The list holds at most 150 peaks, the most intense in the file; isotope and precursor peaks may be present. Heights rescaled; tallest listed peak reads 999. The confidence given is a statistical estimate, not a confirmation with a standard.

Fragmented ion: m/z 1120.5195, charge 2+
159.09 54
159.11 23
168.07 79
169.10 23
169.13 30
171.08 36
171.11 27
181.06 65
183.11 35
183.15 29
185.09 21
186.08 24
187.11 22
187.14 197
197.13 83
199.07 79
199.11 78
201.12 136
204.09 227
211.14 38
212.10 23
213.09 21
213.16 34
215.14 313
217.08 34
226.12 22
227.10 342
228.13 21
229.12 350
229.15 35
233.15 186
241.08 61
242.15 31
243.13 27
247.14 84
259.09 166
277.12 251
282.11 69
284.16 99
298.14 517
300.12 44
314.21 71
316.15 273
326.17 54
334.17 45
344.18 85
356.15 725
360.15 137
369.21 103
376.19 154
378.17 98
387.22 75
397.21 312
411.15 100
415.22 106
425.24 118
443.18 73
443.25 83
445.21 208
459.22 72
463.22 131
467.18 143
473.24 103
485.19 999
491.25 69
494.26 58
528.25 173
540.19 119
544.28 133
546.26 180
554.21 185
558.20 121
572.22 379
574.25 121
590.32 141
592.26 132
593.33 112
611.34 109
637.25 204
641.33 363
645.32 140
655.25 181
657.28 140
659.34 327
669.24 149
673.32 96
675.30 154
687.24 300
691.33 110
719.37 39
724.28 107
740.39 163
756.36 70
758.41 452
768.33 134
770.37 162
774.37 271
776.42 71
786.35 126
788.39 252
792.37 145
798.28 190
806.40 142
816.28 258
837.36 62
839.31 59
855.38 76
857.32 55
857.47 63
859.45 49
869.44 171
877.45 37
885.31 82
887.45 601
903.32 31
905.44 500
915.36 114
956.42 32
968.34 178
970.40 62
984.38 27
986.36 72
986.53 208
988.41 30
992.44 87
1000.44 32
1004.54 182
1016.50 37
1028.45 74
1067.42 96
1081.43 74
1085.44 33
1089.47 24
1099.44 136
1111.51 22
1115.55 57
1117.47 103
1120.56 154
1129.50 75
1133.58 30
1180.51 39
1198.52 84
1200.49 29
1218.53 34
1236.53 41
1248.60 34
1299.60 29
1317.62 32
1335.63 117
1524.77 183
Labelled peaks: 233.15 y2, 992.44 y9, 1236.53 y11, 229.12 b2, 316.15 b3, 415.22 b4, 691.33 b6, 792.37 b7, 1004.54 b9, 1133.58 b10, 1248.60 b11, 1335.63 b12, 215.14 y2-H2O, 1089.47 y10-H2O, 298.14 b3-H2O, 397.21 b4-H2O, 544.28 b5-H2O, 673.32 b6-H2O, 774.37 b7-H2O, 887.45 b8-H2O, 986.53 b9-H2O, 1115.55 b10-H2O, 1317.62 b12-H2O, 201.12 a2, 387.22 a4, 1111.51 parent-H2O++, 282.11 internal-DSP-H2O, 300.12 internal-DSP, 314.21 internal-TLV, 326.17 internal-ETL-H2O, 334.17 internal-SVF, 344.18 internal-ETL, 356.15 internal-PEE, 360.15 internal-FET-H2O, 376.19 internal-VFE, 378.17 internal-FET, 443.18 internal-SPEE, 443.25 internal-ETLV, 463.22 internal-ESVF, 485.19 internal-PEEE, 491.25 internal-FETL, 572.22 internal-PEEES
Interpretation: VESVFETLVEDSPEEESTLT [very high, 99%]
Modifications: none
Formula: C96H150N20O41
Matched intensity: 39%
Bond coverage: 10 of 19
Taxon: Mus musculus
Specificity: one end was not made by the enzyme

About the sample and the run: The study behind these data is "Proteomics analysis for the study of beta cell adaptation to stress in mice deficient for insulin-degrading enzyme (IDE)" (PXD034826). Biological source: Mus musculus. Experimental condition: strain: NOD; material: pancreatic islets. Protease for the digest: trypsin. Spectra from timsTOF. Fragment m/z values are singly charged equivalents where a charge could be assigned, and as recorded otherwise.